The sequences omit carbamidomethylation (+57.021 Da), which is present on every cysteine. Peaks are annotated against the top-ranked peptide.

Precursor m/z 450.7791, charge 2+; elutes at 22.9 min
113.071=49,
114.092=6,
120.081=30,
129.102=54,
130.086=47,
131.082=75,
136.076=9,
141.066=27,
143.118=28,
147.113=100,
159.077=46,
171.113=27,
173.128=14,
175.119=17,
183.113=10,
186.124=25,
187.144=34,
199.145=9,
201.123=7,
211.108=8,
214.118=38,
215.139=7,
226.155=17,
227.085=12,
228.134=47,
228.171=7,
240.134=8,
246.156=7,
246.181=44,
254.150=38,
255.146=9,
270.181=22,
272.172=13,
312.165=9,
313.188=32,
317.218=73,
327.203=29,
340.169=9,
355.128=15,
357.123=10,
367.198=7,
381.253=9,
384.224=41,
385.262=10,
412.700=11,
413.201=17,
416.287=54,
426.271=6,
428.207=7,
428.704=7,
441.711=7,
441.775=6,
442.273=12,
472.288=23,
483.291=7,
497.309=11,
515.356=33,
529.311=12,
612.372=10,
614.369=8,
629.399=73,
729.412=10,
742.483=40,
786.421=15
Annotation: 147.113 y1 +K, 246.181 y2 +V, 317.218 y3 +A, 416.287 y4 +V, 515.356 y5 +V, 629.399 y6 +N, 742.483 y7 +L, 159.077 b2 +GT, 129.102 y1-H2O, 130.086 y1-NH3, 228.171 y2-H2O, 612.372 y6-NH3, 141.066 b2-H2O, 254.150 b3-H2O, 131.082 a2, 441.775 precursor-H2O 2+, 143.118 int VA-CO, 171.113 int VA, 186.124 int NV-CO, 187.144 int TL-CO, 199.145 int VV, 214.118 int NV, 215.139 int TL, 228.134 int LN, 270.181 int VVA, 313.188 int NVV, 327.203 int LNV, 384.224 int NVVA, 426.271 int LNVV
Candidate sequences:
1) GTLNVVAVK, probability 0.99
PTMs: none; Calculated monoisotopic mass: 899.5440 Da; Precursor mass error: -0.4 ppm; Explained intensity: 71%; Bonds covered: 7 of 8; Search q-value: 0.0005; Measured neutral mass: 899.544 Da

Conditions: Proteins were proteolysed with trypsin. Instrument = Q Exactive HF; fragmentation = HCD.